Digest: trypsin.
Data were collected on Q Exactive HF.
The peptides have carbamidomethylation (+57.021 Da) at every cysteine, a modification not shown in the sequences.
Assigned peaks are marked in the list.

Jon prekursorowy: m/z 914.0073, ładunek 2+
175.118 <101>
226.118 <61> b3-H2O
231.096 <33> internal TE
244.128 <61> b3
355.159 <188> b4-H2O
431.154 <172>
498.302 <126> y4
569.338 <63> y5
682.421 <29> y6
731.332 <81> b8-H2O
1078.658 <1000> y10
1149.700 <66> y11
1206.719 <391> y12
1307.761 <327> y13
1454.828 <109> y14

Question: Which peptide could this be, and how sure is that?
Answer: {"AATEFTGAPTVVLAHTIK": "99%"}

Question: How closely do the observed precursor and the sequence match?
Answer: By calculation the m/z is 914.0042, which means an error of +3.4 ppm.

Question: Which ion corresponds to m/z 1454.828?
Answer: The ion at m/z 1454.828 is y14, corresponding to the last 14 residues (FTGAPTVVLAHTIK), charge 1+.

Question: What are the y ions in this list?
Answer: y4, y5, y6, y10, y11, y12, y13 and y14.